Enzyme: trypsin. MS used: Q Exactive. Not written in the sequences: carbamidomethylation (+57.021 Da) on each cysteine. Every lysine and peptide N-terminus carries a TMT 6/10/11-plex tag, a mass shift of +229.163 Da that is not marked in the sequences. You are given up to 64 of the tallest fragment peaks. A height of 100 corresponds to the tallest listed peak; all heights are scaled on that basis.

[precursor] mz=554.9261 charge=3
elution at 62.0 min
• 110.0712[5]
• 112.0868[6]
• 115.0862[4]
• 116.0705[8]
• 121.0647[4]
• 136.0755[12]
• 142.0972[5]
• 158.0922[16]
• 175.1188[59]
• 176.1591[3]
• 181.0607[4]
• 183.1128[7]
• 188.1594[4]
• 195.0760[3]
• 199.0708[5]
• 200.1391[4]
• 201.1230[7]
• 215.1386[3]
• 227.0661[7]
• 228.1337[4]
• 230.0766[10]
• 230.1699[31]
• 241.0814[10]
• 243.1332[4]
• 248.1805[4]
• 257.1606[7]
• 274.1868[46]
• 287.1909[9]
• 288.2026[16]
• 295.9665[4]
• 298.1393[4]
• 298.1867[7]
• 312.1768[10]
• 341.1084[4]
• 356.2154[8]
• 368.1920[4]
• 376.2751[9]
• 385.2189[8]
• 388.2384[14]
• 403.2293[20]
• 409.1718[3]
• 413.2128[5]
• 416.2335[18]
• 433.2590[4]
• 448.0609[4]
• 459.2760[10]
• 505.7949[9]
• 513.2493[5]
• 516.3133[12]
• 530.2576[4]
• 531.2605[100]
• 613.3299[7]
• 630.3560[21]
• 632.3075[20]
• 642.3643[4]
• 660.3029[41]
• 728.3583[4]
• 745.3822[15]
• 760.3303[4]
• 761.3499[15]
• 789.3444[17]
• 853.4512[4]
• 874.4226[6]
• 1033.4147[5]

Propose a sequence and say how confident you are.
GEDEEEN[+0.9840]NLEVR
Probability: 0.99

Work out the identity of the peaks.
531.2605,b3
175.1188,y1
274.1868,y2
660.3029,b4
230.1699,cleaved tag
630.3560,y5
632.3075,a4
403.2293,y3
416.2335,b2
789.3444,b5
158.0922,y1-NH3
761.3499,a5
745.3822,y6
388.2384,a2
516.3133,y4
230.0766,N[+0.9840]N internal
287.1909,b1
385.2189,y3-H2O
613.3299,y5-NH3
257.1606,y2-NH3
874.4226,y7
112.0868,imm(R-NH3)
513.2493,b3-H2O
1033.4147,b7
200.1391,NL-CO internal
728.3583,y6-NH3
228.1337,NL internal
243.1332,LE internal
215.1386,LE-CO internal

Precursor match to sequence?
Using the theoretical m/z of 554.9267, one obtains an error of -1.1 ppm.

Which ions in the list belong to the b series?
b1, b2, b3, b4, b5 and b7.

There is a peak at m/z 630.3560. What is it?
The ion observed at m/z 630.3560 is y5. It represents the last 5 residues (NLEVR), charge 1+.